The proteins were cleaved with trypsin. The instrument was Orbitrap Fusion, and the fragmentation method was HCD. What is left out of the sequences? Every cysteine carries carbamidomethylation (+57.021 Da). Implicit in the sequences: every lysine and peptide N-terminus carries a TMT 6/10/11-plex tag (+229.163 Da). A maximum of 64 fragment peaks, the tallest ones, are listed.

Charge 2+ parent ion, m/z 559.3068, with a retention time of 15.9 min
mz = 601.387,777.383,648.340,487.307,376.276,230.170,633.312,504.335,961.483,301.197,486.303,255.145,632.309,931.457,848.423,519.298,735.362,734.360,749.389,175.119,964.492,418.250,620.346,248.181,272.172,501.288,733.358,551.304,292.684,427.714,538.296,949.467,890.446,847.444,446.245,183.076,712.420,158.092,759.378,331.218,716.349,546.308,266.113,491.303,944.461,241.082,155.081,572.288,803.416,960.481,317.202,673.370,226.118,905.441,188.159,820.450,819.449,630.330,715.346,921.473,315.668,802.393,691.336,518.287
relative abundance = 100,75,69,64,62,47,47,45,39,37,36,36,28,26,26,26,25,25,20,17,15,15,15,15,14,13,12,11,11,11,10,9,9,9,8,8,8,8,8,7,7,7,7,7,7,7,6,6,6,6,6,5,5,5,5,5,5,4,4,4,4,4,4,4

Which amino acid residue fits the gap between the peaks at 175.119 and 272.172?
Delta = 97.053; match: proline (P) (residue mass 97.053).

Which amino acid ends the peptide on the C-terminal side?
It is arginine (R).

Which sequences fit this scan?
SEADTLPR
Confidence in the match: high

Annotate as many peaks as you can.
y1-NH3 158.09 | y1 175.12 | tag ion 230.17 | y2-NH3 255.15 | y2 272.17 | b1 317.20 | a2 418.25 | b2 446.25 | y4 486.30 | b4 632.31 | b5-H2O 715.35 | b5 733.36

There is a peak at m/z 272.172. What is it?
The ion at m/z 272.172 is y2, corresponding to the last 2 residues (PR), charge 1+.

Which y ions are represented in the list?
y1, y2 and y4.